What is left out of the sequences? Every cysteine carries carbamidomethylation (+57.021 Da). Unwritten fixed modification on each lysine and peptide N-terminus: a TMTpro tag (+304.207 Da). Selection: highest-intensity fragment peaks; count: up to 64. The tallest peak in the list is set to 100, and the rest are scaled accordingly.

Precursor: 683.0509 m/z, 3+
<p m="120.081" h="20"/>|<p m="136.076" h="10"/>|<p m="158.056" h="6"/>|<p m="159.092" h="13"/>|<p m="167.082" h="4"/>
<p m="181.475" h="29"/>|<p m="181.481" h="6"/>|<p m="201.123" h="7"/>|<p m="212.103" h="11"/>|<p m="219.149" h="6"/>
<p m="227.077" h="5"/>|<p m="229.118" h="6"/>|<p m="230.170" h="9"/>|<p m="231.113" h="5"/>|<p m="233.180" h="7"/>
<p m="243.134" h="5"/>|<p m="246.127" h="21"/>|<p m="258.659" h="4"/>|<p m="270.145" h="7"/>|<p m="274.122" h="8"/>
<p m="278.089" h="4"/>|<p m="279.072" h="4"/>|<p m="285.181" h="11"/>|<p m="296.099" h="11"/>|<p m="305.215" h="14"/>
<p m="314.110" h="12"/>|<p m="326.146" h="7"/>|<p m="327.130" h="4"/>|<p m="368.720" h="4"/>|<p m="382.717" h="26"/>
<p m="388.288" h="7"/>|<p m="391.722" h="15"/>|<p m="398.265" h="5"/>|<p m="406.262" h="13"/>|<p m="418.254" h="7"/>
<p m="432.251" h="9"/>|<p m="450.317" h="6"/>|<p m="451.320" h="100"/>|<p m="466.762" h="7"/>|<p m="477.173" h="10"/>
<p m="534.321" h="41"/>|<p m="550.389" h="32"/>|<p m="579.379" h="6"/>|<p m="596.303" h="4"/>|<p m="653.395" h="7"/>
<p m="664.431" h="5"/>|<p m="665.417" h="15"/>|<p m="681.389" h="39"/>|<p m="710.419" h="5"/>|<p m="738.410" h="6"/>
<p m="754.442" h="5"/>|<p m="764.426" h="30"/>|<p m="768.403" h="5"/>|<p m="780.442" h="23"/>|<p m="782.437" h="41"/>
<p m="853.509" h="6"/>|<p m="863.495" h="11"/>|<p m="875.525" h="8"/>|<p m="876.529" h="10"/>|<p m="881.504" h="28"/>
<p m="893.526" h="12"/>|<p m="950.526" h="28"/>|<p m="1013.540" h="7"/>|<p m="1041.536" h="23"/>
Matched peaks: F immonium 120.08 | internal-TV 201.12 | internal-LD 229.12 | internal-CI-CO 246.13 | internal-CI 274.12 | cleaved tag 305.22 | b1+ 406.26 | y1+ 451.32 | b2+ 534.32 | y2+ 550.39 | a3+ 653.40 | y3+ 665.42 | b3+ 681.39 | a4+ 754.44 | b4-H2O+ 764.43 | y4+ 780.44 | b4+ 782.44 | a5+ 853.51 | b5-H2O+ 863.50 | b5+ 881.50 | y5+ 893.53 | a6+ 1013.54 | b6+ 1041.54
Proposed peptide: TQFTVCILDDVK
Est. probability: 99%
Modified residues: only the fixed ones
Calculated mass: 2046.1317 Da
Precursor error: -0.4 ppm
Intensity explained: 59%
Protein's organism: Mus musculus

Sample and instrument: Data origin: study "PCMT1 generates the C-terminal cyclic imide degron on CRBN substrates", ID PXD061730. Species listed for the study: Homo sapiens and Mus musculus. Cleaved with trypsin. Which instrument and fragmentation? Orbitrap Eclipse and HCD.